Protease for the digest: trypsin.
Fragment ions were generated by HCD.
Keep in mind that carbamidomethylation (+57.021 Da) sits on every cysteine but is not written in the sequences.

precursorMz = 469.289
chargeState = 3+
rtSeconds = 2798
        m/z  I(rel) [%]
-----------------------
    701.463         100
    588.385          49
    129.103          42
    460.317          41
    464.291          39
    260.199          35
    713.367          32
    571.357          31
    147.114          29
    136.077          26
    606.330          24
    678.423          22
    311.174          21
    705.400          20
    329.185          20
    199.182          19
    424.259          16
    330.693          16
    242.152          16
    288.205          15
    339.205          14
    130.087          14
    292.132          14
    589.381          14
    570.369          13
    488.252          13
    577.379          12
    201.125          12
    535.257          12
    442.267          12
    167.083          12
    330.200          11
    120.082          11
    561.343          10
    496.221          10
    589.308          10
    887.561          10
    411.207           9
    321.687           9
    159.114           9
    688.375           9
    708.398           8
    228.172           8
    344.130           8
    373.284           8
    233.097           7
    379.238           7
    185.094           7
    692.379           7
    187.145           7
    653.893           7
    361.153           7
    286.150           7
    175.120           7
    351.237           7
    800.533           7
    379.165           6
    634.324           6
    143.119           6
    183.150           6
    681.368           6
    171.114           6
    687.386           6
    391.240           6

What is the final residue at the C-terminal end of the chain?
That is lysine (K).

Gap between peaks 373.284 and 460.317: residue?
Gap: 87.033 | Match: serine (S) | Residue mass: 87.032

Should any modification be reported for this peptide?
No modifications to list.

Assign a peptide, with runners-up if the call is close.
VKYQSVLQSIIK [0.99]

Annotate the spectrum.
701.463 y6; 129.103 y1-H2O; 460.317 y4; 260.199 y2; 147.114 y1; 136.077 immonium Y; 606.330 b5; 311.174 int LQS-H2O; 705.400 b6; 329.185 int LQS; 130.087 y1-NH3; 570.369 y5-H2O; 442.267 int LQSI; 589.308 b5-NH3; 887.561 y8; 688.375 b6-NH3; 228.172 b2; 373.284 y3; 187.145 y3 2+; 653.893 y11 2+; 361.153 int YQS-H2O; 351.237 y6 2+; 800.533 y7; 379.165 int YQS; 687.386 b6-H2O; 391.240 b3

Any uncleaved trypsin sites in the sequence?
Yes; the enzyme missed 1, after K2.

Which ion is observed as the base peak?
The signal at m/z 701.463 corresponds to y6, namely the last 6 residues (LQSIIK), charge 1+.